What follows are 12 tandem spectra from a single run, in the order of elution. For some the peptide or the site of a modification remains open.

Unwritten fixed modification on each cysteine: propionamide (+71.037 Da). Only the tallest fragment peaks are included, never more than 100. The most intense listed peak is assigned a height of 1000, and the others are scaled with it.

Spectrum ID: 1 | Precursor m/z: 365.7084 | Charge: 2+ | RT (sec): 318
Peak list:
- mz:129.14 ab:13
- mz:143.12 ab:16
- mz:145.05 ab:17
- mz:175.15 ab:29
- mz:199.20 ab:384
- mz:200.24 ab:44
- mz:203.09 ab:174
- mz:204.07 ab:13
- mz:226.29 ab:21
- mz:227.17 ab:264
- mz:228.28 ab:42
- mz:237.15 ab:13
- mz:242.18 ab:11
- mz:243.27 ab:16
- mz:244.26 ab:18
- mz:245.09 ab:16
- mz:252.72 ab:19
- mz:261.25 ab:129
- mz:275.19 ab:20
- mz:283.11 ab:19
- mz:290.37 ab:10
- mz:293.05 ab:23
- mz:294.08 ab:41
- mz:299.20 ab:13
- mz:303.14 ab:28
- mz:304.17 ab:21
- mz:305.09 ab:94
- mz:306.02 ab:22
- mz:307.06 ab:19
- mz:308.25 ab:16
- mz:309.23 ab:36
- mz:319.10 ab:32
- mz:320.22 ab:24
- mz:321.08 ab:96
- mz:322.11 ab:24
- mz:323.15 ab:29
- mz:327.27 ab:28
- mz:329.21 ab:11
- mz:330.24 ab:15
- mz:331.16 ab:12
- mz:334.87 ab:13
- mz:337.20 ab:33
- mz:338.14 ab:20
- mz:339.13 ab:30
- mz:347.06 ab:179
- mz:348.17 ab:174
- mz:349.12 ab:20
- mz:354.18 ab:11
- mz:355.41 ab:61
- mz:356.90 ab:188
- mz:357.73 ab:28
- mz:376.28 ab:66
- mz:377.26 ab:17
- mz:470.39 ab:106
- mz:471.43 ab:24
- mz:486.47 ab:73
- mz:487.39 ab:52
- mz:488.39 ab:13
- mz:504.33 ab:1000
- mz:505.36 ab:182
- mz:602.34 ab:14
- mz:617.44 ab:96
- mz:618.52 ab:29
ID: unidentified
Measured neutral mass: 729.402 Da

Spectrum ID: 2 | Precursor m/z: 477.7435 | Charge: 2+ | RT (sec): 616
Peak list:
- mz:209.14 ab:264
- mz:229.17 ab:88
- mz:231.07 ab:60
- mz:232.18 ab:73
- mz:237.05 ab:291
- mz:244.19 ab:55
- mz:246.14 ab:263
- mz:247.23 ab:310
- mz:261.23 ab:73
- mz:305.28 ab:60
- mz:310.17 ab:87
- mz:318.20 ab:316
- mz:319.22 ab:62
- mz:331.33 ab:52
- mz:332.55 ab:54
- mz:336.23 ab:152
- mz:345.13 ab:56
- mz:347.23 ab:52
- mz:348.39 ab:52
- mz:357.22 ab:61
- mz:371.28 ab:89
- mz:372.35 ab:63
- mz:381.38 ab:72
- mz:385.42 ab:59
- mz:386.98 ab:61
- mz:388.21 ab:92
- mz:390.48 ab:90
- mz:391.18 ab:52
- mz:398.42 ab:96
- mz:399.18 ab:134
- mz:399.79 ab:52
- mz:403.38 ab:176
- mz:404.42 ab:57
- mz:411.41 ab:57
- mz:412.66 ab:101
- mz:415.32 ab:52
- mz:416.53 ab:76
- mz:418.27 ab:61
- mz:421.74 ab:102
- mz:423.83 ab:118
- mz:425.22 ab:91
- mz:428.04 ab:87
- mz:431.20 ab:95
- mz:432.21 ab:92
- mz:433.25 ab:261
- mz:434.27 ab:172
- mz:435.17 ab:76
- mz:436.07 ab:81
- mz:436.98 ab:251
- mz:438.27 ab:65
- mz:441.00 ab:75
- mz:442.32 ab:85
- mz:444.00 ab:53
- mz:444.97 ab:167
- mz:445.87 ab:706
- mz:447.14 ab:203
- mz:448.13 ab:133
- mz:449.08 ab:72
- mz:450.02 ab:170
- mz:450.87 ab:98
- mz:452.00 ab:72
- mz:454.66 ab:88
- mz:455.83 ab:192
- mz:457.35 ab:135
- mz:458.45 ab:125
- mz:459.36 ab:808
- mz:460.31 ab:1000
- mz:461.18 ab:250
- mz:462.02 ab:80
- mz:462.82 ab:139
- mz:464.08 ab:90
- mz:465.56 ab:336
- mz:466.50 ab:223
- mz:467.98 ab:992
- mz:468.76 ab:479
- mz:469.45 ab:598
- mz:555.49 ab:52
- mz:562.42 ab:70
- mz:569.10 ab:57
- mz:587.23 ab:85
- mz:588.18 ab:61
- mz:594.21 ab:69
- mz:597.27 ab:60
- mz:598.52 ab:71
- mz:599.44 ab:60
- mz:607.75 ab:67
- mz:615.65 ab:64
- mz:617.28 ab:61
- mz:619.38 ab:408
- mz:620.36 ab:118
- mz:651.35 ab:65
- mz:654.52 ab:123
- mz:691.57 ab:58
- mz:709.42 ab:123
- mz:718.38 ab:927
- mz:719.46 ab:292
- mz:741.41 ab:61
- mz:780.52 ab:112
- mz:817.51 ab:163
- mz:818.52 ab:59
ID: HVVPM(ox)EAR (65%)
Measured neutral mass: 953.472 Da
Peak annotations:
* 246.14 = y2
* 619.38 = y5
* 310.17 = y5 2+
* 718.38 = y6
* 817.51 = y7
* 237.05 = b2
* 336.23 = b3
* 433.25 = b4
* 709.42 = b6
* 229.17 = y2-NH3
* 357.22 = y3-H2O
* 318.20 = b3-H2O
* 415.32 = b4-H2O
* 209.14 = a2
* 620.36 = y5 isotope
* 719.46 = y6 isotope
* 818.52 = y7 isotope

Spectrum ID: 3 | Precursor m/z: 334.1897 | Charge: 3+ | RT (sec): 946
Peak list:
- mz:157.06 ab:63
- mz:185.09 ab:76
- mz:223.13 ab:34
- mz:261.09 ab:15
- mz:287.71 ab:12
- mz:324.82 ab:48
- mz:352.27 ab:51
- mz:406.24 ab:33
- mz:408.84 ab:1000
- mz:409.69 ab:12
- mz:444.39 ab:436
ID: unknown
Measured neutral mass: 999.547 Da

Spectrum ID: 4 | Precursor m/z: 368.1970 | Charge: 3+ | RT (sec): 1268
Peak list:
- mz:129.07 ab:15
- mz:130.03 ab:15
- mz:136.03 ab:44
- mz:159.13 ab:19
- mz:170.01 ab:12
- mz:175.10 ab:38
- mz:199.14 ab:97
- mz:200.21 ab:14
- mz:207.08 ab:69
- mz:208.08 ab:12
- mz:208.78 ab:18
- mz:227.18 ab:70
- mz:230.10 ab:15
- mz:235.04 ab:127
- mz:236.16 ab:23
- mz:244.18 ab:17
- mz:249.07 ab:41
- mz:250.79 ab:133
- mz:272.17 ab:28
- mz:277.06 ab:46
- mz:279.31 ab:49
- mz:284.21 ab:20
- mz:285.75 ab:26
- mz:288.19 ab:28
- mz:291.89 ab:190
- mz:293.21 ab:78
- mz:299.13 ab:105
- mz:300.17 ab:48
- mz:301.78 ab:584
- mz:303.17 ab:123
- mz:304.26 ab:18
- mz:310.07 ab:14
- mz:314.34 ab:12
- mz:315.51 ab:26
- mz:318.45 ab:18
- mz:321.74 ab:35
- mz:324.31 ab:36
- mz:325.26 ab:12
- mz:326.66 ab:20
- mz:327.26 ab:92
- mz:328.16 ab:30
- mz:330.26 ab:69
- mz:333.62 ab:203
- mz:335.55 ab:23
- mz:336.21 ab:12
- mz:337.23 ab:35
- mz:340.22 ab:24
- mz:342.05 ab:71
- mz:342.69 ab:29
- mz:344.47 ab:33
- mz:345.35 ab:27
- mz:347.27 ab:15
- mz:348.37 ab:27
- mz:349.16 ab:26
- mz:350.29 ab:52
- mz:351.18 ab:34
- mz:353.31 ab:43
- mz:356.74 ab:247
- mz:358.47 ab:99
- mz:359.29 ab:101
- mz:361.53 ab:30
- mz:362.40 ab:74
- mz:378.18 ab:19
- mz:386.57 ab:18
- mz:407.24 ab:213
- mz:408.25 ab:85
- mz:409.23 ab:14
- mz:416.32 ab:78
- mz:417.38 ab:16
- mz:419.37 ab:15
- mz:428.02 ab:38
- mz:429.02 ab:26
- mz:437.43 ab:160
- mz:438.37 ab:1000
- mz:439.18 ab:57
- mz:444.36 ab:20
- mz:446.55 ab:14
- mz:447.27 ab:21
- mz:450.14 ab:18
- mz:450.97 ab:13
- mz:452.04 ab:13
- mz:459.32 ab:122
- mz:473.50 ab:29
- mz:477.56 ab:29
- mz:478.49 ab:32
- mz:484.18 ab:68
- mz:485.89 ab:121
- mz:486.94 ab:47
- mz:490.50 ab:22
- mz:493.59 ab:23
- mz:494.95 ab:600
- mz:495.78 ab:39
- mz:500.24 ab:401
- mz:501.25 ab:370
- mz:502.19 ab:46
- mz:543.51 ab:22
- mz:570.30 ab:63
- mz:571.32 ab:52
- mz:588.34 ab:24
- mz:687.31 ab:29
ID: NDRDWLKR (90%)
PTMs: none
Matched intensity: 27%
Measured neutral mass: 1101.569 Da
Peak annotations:
* 175.10 = y1
* 303.17 = y2
* 416.32 = y3
* 301.78 = y4 2+
* 359.29 = y5 2+
* 437.43 = y6 2+
* 291.89 = y6 3+
* 494.95 = y7 2+
* 687.31 = b5
* 485.89 = y7-H2O 2+
* 417.38 = y3 isotope

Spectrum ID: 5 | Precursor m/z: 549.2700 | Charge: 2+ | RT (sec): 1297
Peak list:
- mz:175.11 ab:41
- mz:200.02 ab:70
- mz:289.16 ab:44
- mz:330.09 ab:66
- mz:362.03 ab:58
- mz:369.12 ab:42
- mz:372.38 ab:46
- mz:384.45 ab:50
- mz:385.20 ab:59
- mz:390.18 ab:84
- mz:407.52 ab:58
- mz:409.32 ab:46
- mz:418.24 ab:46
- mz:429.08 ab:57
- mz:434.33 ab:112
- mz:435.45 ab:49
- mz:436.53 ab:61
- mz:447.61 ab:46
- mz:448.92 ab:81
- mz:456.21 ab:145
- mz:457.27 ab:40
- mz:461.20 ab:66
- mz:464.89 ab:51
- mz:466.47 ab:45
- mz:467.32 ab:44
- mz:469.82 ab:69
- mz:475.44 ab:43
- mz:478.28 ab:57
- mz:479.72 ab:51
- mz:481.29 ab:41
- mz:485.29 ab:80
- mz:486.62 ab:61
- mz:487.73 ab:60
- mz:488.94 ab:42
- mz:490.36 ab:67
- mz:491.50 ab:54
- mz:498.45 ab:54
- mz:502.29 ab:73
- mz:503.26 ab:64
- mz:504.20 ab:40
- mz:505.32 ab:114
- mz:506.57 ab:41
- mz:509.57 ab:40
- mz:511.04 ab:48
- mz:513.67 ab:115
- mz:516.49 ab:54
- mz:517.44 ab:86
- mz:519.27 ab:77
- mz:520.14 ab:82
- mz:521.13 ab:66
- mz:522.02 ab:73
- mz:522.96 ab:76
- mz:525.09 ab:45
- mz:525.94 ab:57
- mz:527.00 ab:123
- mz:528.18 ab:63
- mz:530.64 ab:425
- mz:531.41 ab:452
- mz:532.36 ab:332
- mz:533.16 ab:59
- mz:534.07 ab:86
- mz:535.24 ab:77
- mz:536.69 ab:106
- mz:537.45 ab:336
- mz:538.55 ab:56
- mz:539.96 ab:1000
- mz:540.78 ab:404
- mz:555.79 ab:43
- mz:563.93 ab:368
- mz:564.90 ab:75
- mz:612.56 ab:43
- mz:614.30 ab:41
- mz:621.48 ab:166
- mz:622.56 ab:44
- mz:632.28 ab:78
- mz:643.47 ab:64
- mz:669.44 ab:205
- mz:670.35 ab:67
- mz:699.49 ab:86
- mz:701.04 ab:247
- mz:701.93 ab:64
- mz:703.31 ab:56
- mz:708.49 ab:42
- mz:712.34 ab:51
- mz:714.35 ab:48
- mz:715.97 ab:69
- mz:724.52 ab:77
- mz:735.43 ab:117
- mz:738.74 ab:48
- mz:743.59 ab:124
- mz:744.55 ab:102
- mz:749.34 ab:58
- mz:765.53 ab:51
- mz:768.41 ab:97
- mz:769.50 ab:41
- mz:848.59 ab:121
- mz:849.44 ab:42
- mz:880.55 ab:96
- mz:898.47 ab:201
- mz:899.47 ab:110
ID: none found
Measured neutral mass: 1096.525 Da

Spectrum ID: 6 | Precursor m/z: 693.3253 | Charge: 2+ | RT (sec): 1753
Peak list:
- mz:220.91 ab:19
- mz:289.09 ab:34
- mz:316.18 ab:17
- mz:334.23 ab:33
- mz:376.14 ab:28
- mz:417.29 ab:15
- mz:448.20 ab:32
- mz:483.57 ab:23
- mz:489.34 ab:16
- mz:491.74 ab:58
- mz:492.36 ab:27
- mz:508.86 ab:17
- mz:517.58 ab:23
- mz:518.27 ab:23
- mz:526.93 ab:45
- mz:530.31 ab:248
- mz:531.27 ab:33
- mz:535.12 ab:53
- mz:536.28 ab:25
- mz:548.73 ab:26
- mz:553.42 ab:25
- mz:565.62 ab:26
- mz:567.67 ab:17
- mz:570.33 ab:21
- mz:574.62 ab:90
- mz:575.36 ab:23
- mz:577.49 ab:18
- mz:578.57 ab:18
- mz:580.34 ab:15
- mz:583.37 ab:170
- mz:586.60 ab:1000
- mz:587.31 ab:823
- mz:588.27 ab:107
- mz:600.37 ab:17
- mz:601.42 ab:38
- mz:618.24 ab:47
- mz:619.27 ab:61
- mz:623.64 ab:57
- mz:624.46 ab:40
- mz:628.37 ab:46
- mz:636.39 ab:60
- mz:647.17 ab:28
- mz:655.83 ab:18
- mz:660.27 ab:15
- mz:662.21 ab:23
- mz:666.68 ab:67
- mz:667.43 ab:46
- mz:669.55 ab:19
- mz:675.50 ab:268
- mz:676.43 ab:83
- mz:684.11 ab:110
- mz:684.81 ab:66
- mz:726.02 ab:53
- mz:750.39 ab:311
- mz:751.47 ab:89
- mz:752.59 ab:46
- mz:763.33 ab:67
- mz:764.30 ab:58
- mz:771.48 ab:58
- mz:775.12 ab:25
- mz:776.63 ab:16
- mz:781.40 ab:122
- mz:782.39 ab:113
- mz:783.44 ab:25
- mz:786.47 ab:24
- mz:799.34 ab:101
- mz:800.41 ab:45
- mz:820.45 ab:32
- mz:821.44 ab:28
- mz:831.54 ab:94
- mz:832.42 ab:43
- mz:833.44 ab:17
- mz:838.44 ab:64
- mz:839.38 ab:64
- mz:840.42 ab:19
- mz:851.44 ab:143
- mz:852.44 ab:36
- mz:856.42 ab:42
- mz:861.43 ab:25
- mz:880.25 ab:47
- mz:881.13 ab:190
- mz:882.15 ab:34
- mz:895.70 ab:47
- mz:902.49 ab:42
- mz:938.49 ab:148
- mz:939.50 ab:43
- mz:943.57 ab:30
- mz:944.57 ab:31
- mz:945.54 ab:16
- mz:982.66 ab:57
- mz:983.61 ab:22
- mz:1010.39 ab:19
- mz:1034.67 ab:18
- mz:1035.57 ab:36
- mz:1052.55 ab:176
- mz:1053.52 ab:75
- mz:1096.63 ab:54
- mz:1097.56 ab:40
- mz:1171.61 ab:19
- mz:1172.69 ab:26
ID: unknown
Measured neutral mass: 1384.636 Da

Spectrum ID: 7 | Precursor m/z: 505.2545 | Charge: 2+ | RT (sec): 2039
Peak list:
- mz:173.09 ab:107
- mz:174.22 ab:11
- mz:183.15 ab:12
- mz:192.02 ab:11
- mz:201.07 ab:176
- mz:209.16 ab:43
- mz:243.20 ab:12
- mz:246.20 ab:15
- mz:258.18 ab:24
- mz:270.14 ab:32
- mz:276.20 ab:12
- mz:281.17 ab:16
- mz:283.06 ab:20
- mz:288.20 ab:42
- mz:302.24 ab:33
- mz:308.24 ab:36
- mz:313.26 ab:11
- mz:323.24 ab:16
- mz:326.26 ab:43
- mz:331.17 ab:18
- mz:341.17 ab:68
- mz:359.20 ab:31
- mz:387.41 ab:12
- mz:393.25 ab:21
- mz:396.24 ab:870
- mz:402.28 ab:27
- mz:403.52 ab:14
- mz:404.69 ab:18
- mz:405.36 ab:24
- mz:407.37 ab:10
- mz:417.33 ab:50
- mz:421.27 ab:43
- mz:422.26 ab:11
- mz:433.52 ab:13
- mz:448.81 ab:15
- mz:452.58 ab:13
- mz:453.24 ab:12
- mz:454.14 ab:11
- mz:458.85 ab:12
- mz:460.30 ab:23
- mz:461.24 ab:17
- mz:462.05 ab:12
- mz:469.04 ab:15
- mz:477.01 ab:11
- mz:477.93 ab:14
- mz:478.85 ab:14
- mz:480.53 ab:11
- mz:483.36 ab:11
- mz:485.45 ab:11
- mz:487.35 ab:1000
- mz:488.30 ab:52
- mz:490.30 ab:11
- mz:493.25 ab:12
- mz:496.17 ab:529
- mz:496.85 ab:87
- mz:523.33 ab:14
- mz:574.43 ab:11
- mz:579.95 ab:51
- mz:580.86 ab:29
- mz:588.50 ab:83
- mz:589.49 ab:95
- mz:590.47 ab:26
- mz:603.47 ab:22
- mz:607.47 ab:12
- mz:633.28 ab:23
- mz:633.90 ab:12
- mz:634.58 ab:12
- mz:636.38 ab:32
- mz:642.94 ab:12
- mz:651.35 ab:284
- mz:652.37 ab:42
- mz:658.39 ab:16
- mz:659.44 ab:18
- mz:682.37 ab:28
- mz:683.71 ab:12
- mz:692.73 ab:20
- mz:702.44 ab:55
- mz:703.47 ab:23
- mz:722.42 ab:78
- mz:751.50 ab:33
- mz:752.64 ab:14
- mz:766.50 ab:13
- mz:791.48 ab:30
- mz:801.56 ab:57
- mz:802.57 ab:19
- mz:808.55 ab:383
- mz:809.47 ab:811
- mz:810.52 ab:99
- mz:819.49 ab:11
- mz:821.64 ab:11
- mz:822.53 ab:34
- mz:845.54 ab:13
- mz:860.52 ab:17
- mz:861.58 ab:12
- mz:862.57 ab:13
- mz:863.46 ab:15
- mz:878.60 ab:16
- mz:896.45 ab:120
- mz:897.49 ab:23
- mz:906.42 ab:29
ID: none found
Measured neutral mass: 1008.494 Da

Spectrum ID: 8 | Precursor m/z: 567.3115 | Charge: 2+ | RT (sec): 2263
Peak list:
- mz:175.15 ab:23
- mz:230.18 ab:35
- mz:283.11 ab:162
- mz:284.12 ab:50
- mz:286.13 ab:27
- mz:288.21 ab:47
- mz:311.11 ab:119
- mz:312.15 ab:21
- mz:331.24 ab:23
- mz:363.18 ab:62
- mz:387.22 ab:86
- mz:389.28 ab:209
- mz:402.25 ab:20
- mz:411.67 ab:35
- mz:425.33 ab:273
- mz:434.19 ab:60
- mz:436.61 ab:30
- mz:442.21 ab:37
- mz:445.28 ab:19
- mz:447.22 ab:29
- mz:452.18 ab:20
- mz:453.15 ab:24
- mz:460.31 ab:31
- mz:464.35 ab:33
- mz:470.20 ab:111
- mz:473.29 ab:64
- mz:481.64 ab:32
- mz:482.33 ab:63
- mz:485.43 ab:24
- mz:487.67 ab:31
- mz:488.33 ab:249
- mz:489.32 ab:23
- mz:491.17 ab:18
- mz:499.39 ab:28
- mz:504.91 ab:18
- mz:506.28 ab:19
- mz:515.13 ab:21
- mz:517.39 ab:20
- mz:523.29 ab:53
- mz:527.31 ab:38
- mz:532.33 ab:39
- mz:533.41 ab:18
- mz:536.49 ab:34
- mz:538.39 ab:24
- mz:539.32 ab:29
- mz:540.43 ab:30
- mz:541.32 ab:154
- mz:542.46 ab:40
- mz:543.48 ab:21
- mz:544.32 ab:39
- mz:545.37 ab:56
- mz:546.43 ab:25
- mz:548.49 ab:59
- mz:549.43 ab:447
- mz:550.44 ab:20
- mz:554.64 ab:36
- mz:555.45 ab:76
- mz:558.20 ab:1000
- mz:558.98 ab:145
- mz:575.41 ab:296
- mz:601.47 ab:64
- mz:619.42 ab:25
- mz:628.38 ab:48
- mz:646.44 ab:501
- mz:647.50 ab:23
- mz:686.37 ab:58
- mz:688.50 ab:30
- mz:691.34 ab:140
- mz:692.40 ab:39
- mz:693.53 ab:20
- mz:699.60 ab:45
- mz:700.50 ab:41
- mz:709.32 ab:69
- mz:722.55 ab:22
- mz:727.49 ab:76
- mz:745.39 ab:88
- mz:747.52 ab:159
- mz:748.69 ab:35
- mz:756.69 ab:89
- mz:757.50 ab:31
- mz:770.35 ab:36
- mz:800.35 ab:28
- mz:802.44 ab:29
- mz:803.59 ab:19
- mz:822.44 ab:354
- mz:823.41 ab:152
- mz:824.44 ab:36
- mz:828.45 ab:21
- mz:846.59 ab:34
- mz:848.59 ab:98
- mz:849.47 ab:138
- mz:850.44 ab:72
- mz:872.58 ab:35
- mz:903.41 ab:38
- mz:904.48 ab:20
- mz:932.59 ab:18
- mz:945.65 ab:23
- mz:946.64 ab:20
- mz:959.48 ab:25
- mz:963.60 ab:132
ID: no reliable match
Measured neutral mass: 1132.608 Da

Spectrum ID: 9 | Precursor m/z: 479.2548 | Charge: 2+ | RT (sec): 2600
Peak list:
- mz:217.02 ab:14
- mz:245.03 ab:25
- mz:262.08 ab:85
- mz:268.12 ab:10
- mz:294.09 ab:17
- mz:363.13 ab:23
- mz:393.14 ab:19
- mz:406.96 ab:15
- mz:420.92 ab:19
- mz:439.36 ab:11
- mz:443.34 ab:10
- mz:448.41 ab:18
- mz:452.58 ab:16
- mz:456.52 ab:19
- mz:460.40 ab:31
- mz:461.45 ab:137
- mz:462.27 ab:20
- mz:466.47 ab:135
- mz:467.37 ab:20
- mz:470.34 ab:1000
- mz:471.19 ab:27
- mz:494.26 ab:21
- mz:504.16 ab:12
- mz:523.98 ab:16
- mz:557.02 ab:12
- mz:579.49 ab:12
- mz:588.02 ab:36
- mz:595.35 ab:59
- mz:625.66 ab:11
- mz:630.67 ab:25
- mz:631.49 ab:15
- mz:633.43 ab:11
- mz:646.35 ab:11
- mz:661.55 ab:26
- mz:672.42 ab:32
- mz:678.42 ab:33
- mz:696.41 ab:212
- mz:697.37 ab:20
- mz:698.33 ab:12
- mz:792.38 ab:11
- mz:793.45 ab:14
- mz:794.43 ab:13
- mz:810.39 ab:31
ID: FNTTSLFK (95%)
PTMs: none
Matched intensity: 65%
Measured neutral mass: 956.495 Da
Peak annotations:
* 494.26 = y4
* 595.35 = y5
* 696.41 = y6
* 810.39 = y7
* 262.08 = b2
* 363.13 = b3
* 678.42 = y6-H2O
* 245.03 = b2-NH3
* 470.34 = precursor-H2O 2+
* 697.37 = y6 isotope

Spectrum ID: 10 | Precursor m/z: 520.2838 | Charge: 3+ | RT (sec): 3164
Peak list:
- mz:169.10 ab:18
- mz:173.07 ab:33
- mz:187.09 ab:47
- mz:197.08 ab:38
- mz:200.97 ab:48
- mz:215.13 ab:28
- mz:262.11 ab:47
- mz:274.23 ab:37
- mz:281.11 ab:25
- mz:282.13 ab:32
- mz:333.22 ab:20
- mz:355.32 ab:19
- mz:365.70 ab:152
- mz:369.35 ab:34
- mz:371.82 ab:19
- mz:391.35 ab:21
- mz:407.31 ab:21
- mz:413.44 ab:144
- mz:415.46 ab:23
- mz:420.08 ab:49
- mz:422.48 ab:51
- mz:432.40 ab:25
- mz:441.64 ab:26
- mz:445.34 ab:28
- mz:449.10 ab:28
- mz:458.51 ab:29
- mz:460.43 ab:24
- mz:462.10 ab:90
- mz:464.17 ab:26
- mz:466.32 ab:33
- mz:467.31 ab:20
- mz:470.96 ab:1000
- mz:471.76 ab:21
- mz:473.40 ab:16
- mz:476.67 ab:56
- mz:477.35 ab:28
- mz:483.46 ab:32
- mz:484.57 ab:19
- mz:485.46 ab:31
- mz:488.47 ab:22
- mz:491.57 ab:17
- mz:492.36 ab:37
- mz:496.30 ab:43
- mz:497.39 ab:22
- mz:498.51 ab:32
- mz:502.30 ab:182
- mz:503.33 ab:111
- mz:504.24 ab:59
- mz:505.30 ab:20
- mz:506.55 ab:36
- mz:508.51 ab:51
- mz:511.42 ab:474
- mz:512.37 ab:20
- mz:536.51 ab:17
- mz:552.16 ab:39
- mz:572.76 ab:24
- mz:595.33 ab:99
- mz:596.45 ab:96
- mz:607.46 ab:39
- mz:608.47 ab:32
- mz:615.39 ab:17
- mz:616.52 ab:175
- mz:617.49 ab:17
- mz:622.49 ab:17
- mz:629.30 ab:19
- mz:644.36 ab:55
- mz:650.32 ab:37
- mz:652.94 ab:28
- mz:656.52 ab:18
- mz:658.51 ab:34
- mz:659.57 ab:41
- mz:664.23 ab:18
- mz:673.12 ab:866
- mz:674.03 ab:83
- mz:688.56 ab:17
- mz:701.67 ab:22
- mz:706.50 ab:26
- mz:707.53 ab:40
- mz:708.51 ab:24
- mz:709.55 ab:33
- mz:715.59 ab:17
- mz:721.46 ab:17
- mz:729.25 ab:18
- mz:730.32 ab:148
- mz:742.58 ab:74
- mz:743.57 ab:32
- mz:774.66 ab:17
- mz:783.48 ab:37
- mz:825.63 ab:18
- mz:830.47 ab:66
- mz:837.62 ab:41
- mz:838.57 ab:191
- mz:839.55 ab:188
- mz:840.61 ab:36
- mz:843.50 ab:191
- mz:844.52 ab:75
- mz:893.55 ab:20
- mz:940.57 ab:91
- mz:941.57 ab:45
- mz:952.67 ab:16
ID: unidentified
Measured neutral mass: 1557.830 Da

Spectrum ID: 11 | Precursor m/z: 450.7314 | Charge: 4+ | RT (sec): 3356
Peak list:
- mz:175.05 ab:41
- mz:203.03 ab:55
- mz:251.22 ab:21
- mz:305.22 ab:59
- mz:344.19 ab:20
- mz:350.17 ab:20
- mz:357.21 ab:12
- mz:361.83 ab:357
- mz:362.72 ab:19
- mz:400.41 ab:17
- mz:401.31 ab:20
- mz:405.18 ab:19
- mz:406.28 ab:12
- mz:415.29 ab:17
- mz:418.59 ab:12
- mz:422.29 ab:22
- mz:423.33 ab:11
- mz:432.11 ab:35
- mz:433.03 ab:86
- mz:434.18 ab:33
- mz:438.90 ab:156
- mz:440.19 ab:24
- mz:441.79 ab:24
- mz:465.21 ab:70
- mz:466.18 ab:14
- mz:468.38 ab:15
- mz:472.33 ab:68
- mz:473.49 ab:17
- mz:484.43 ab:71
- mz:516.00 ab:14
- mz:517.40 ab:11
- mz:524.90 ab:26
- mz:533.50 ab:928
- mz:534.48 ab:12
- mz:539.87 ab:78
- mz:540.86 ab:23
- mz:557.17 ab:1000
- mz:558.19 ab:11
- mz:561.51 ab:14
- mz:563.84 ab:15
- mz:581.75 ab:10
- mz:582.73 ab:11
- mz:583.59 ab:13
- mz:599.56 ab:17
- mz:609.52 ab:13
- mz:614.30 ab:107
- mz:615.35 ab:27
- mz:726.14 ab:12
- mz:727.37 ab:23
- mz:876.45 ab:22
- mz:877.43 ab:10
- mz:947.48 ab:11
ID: MAFDMRPNDLHALIR (95%)
PTMs: none
Matched intensity: 73%
Measured neutral mass: 1798.896 Da
Peak annotations:
* 472.33 = y4
* 305.22 = y5 2+
* 361.83 = y6 2+
* 524.90 = y9 2+
* 484.43 = y12 3+
* 533.50 = y13 3+
* 557.17 = y14 3+
* 203.03 = b2
* 465.21 = b4
* 539.87 = b9 2+
* 466.18 = b4 isotope
* 473.49 = y4 isotope

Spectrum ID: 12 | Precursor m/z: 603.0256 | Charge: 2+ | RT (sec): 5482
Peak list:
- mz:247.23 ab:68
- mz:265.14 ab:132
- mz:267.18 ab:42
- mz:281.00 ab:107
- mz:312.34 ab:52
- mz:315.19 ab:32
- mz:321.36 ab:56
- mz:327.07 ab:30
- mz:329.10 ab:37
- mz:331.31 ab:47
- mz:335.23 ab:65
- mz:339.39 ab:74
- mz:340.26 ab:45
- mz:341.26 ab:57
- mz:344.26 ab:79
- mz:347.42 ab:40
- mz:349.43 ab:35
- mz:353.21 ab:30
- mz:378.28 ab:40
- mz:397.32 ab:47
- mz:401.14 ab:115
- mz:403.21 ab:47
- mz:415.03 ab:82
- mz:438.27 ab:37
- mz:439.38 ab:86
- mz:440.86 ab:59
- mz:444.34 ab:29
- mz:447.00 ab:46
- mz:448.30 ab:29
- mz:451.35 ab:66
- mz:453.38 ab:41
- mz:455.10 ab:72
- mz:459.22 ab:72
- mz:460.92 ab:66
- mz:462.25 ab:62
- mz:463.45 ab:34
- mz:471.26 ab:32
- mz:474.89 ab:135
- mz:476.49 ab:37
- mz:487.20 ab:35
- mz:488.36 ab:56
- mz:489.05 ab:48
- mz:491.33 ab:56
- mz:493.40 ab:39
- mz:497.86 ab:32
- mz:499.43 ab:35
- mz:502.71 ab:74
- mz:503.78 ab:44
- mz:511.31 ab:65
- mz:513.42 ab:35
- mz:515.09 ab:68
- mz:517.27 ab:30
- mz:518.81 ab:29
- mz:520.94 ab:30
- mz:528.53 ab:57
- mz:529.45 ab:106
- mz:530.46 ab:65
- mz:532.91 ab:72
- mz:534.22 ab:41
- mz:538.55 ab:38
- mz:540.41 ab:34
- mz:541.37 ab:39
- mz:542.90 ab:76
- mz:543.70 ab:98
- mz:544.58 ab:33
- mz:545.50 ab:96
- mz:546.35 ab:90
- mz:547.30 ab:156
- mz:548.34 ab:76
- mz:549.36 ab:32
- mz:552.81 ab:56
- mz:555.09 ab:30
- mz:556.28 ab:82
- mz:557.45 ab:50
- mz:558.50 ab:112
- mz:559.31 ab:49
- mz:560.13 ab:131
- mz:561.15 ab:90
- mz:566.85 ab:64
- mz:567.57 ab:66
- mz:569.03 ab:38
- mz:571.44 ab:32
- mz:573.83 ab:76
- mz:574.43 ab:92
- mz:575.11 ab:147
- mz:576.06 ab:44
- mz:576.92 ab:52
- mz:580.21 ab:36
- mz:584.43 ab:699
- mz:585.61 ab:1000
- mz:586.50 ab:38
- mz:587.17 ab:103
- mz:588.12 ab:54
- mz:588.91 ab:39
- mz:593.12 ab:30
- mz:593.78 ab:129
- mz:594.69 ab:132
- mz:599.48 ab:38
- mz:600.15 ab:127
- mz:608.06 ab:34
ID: not identified
Measured neutral mass: 1204.037 Da

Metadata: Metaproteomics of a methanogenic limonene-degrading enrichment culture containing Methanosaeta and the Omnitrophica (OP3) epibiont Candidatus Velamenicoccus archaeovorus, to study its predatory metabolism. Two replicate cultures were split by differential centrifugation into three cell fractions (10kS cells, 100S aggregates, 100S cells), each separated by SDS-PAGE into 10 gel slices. Experimental condition: run type: fraction series; organism: Methanosaeta and Candidatus Velamenicoccus archaeovorus (enrichment culture); material: cells; medium: methanogenic medium with limonene as carbon source; extract: 10 000 S pellet (10kS cells); fraction: gel slice 04. Peptides were produced with trypsin as the protease. Note that the data were acquired on LTQ Orbitrap Velos with CID fragmentation. Fragment tolerance: 0.5 m/z.